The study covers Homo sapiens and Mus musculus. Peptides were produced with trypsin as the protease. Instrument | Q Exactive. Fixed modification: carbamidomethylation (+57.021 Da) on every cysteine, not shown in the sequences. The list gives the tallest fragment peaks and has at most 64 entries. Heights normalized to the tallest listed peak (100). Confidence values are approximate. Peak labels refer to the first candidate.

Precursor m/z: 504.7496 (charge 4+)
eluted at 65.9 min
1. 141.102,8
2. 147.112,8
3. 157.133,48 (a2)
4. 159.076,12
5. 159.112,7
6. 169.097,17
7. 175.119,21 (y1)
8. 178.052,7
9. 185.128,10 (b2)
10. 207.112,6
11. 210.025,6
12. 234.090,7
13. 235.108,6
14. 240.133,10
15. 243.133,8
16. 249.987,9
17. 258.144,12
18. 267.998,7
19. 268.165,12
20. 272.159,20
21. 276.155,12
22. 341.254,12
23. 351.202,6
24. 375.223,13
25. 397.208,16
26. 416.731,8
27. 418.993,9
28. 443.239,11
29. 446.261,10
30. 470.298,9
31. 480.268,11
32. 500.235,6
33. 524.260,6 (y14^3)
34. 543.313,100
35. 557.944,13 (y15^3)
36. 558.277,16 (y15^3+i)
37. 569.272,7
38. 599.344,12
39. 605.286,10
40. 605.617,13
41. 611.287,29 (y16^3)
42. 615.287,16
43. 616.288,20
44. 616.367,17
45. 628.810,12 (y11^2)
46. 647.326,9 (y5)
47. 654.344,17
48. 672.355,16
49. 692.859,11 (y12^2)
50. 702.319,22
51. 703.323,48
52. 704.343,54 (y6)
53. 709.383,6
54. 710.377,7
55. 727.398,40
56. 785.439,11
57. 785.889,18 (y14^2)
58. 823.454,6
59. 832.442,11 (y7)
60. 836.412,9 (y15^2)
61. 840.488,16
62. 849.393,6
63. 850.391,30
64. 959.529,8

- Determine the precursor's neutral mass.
  2014.969 Da, from (m/z − 1.00728) × 4.

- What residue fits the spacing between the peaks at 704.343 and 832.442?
  Difference 128.099, in line with lysine (K) (residue mass 128.095).

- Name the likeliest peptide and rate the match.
  * ALCTGEKGFGYKGSTFHR: confident, 99%
Likely interfering peptide: KVIEEQLEPAVEK/3 at m/z 504.62, with y1 = 147.11, y2 = 276.16, b3 = 341.25, y3 = 375.22, y4 = 446.26, b4 = 470.30, y5 = 543.31, y6 = 672.36, b6 = 727.40, y7 = 785.44